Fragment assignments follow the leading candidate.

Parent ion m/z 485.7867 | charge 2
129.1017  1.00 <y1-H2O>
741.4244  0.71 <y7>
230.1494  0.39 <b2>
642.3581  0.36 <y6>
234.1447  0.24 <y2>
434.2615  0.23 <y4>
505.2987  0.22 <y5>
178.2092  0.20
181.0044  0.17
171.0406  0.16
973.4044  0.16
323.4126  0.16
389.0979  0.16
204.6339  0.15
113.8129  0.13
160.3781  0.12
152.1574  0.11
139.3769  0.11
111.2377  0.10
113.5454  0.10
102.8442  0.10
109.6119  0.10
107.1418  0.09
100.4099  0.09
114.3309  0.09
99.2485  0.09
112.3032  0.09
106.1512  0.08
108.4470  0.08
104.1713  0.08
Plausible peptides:
1. TKVHASISK (confidence 0.99)
Mods: none
Elemental formula: C42H75N13O13
Error: -1.9 ppm
Intensity explained: 54%
Protein: Uncharacterized protein (Fjoh_0998, A5FL81)
Protein positions: 139-147
Observed mass: 969.559 Da
Residues whose order the peaks leave open: T1-K2, S6-I7, S8-K9

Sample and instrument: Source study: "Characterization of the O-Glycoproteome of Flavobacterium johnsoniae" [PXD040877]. The biological source of the sample is Flavobacterium johnsoniae UW101. Recorded for this sample: strain: UW101; extract: SDS-PAGE gel bands, trypsin digest. The protease used was trypsin. The instrument used was Orbitrap Fusion Lumos.